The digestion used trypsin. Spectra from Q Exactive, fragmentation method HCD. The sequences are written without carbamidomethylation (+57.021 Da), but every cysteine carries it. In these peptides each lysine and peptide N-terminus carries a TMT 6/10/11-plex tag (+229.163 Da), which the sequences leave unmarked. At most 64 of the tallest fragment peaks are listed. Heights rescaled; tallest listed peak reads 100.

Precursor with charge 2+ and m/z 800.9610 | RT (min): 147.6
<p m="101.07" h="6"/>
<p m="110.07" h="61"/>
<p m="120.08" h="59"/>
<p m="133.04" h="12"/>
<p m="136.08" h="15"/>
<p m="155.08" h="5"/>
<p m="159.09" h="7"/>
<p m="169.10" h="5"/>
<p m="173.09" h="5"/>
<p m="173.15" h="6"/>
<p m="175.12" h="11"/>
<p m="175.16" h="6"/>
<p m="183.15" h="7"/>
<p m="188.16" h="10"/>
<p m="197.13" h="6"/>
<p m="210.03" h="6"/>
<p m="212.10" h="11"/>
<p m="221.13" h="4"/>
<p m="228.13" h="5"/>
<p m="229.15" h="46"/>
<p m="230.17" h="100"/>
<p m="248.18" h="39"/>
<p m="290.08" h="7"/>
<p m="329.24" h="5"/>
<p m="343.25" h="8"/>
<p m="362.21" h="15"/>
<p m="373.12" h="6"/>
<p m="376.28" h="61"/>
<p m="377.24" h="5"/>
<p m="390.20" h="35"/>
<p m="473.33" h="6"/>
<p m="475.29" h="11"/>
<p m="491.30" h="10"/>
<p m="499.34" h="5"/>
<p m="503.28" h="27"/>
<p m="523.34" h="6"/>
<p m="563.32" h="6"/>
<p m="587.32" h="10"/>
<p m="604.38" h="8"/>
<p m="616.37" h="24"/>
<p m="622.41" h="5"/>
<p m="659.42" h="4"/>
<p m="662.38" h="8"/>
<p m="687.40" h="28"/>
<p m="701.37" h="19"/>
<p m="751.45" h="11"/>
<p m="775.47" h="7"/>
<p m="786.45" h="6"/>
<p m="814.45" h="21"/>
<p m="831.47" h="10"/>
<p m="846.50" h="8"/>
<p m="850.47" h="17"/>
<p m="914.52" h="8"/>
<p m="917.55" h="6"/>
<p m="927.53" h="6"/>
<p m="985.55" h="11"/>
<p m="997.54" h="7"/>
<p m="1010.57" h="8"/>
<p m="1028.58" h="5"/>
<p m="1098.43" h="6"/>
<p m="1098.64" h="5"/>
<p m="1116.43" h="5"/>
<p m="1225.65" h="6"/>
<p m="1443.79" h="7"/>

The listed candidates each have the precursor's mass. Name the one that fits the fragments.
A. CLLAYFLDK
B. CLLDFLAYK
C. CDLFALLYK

A, i.e. CLLAYFLDK.

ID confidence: high
Matched peaks:
- 120.08: Imm-F
- 133.04: Imm-C(cam)
- 136.08: Imm-Y
- 230.17: whole tag
- 362.21: a1
- 376.28: y1
- 390.20: b1
- 475.29: a2
- 491.30: y2
- 503.28: b2
- 604.38: y3
- 616.37: b3
- 687.40: b4
- 751.45: y4
- 850.47: b5
- 914.52: y5
- 985.55: y6
- 997.54: b6
- 1098.64: y7
- 1225.65: b8